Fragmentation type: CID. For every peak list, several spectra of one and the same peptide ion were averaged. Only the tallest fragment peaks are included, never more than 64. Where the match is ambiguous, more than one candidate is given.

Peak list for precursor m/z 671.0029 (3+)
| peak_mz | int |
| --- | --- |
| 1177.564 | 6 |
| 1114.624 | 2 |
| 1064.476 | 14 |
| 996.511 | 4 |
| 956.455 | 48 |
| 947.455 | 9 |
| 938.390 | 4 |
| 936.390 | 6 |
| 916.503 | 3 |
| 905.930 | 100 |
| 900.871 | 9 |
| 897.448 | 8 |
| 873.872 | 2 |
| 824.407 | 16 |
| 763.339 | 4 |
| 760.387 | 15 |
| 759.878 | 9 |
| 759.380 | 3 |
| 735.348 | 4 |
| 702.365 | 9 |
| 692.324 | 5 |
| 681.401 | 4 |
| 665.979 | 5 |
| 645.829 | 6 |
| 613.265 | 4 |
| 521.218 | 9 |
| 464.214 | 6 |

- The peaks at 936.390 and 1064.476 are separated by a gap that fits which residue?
  The observed gap, 128.086, agrees with the residue mass of lysine (K), 128.095.

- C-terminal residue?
  Lysine [K].

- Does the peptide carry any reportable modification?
  Modifications to report: none.

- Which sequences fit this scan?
  VTYEDILLKDELDDMAK
Confidence: 0.99
Lower-ranked matches: none close

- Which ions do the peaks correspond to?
  y4 (464.21); y6 (692.32); y8 (936.39); y9 (1064.48); y10 (1177.56); y11++ (645.83); y12++ (702.37); y13++ (759.88); y14++ (824.41); y15++ (905.93); y16++ (956.46); y16-H2O++ (947.46); internal YEDI (521.22); y13++ iso1 (760.39)